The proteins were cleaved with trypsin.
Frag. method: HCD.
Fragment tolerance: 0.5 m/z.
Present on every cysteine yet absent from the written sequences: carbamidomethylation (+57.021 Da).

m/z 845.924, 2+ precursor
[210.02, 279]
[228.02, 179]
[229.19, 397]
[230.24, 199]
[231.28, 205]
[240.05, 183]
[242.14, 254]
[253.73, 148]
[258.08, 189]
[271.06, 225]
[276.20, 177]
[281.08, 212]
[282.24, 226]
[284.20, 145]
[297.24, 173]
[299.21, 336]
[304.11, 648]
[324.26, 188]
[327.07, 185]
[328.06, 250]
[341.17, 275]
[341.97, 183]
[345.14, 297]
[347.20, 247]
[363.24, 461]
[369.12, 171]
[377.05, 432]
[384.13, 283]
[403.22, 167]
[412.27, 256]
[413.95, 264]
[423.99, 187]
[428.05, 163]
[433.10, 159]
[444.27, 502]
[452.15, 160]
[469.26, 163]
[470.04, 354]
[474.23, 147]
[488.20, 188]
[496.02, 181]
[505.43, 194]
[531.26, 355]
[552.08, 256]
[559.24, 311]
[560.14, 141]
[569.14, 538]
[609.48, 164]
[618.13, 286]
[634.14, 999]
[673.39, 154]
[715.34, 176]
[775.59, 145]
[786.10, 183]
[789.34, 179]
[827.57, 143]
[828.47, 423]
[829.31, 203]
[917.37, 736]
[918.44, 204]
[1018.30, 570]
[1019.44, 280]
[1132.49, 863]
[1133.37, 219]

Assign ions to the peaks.
228.02 (b2), 281.08 (b3-H2O), 282.24 (b3-NH3), 299.21 (b3), 304.11 (y2), 412.27 (b4), 433.10 (y3), 559.24 (b5), 560.14 (b5 iso1), 634.14 (y5), 673.39 (b6), 828.47 (b8-NH3), 917.37 (y8), 918.44 (y8 iso1), 1018.30 (y9), 1019.44 (y9 iso1), 1132.49 (y10), 1133.37 (y10 iso1)

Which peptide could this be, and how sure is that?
{"KVALFNTAPDNSEER": "firm, 99%"}

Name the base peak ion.
m/z 634.14 is labelled y5, which refers to the last 5 residues (NSEER), charge 1+.

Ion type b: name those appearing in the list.
b2, b3, b4, b5 and b6.

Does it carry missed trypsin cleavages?
Missed cleavages: 1; C-terminal to K1.